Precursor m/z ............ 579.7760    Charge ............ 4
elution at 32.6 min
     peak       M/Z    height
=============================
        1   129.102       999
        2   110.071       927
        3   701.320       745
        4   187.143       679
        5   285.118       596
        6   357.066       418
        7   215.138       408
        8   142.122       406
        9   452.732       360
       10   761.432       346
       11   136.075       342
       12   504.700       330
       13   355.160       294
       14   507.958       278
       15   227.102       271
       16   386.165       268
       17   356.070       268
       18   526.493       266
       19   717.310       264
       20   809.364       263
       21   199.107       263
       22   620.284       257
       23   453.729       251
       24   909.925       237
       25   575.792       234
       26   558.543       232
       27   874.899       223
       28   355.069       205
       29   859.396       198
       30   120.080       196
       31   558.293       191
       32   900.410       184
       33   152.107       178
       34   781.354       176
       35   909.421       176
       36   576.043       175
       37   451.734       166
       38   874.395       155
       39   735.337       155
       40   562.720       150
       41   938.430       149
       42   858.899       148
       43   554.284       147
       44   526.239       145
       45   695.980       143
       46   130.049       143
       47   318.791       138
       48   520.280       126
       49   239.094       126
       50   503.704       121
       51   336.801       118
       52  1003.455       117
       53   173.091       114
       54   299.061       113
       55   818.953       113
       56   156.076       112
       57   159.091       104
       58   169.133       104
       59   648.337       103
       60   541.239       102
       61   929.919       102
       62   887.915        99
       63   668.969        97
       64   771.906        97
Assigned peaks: y2 +HE = 285.12, y3 +T = 386.17, y12++ = 717.31, y13++ +K = 781.35, y14++ +W = 874.40, y15++ +Q = 938.43, y16+++ +E = 668.97, y17+++ +P = 701.32, y17++++ = 526.24, b2 +LT = 215.14, b9++ = 554.28, y1-H2O = 130.05, y15-NH3++ = 929.92, a2 = 187.14, int PEQ = 355.16, int PEQW = 541.24, H immonium = 110.07, Y immonium = 136.08, W immonium = 159.09, y17++++ 13C = 526.49, y14++ 13C = 874.90
ID: LTPEQWKSHRSYSCQVTHE (very strong, 99%)
Mods: none; Formula: C100H150N30O32S; Calculated mass: 2315.0753 Da; Error: -0.2 ppm; Intensity explained: 41%; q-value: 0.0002; Precursor neutral mass: 2315.075 Da

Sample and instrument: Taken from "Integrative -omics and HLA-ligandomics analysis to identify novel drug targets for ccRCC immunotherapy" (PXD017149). The material is from Homo sapiens. The sample: material: tumor tissue; clinical group: clear cell renal cell carcinoma; extract: HLA class II peptides (Tü39 and L243 immunoprecipitation). The workflow contained no protease digestion step. Mass spectrometer LTQ Orbitrap, fragmentation HCD.